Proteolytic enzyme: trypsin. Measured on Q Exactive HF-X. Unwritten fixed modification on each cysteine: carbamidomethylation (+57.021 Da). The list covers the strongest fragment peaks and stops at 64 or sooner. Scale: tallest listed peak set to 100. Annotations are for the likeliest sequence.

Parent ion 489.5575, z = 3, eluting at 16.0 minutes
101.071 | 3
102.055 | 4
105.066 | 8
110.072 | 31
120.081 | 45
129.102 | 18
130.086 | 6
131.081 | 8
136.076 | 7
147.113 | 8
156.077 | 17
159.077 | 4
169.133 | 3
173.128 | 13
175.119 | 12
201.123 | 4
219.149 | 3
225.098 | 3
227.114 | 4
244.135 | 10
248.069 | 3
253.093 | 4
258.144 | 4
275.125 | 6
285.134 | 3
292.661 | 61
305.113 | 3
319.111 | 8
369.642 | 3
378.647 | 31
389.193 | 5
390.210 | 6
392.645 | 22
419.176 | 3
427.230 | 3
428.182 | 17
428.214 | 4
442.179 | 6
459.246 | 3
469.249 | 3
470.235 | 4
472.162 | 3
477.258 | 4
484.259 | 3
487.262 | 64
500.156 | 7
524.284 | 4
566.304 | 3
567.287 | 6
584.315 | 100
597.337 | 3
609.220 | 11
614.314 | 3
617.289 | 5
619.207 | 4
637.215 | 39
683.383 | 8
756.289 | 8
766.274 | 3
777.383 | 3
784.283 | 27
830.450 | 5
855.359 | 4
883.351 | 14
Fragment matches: y1 +R = 175.119, y3 +SQ = 390.210, y4 +P = 487.262, y4^2 = 244.135, y5 +P = 584.315, y5^2 = 292.661, y6 +V = 683.383, y7 +F = 830.450, y8^2 +H = 484.259, b2 +SC = 248.069, b4 +DH = 500.156, b5 +H = 637.215, b5^2 = 319.111, b6 +F = 784.283, b6^2 = 392.645, b7 +V = 883.351, b7^2 = 442.179, y4-H2O = 469.249, y4-NH3 = 470.235, y5-H2O = 566.304, y5-NH3 = 567.287, b5-H2O = 619.207, b6-H2O = 766.274, a4 = 472.162, a5 = 609.220, a6 = 756.289, a7 = 855.359, int DH-CO = 225.098, int DH = 253.093, int HH = 275.125, int HF = 285.134, imm. Q = 101.071, imm. H = 110.072, imm. F = 120.081
Putative peptide: SCDHHFVPPSQR (prob. 0.99)
Mods: only the fixed ones | Chemical formula: C62H91N21O19S | Bonds covered: 8 of 11 | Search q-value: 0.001 | Neutral mass: 1465.651 Da | Specificity: one end was not made by the enzyme